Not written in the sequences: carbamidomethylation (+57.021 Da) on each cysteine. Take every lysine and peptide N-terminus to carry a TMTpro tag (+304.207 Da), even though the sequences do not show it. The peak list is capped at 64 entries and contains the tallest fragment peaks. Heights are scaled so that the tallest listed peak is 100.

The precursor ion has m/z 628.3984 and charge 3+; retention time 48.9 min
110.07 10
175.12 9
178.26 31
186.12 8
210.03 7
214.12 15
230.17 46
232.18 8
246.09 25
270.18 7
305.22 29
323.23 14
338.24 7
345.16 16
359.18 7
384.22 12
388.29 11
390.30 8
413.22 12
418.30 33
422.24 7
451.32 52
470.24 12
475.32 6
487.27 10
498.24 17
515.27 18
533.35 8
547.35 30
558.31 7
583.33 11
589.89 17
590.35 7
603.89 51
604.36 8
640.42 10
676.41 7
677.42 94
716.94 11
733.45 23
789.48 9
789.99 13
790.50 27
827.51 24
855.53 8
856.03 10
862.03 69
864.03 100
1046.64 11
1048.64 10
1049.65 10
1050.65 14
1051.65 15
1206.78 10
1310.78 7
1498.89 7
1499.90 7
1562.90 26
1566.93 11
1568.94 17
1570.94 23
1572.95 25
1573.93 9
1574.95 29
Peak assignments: 305.22 (whole tag), 390.30 (a1), 418.30 (b1), 451.32 (y1), 475.32 (b2), 547.35 (b5++), 603.89 (b6++), 604.36 (b3), 640.42 (y6++), 677.42 (y3), 716.94 (b8++), 733.45 (y8++), 790.50 (y4), 1206.78 (b6)
Peptide call: LGEGKLPEK, high, 99%
Chemical formula: C67[13C]21H150N14[15N]6O23
Precursor error: +1.3 ppm
Explained intensity: 32%
Bond coverage: 6 of 8
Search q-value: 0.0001
Protein: AP2-associated protein kinase 1 (Aak1, Q3UHJ0)
Species: Mus musculus
Precursor neutral mass: 1882.173 Da

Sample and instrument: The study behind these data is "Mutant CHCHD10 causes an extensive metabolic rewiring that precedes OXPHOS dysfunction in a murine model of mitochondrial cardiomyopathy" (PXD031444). Organism: Mus musculus. Experimental condition: material: heart. Protein cleavage by trypsin. Acquisition details: instrument Orbitrap Fusion Lumos, fragmentation HCD.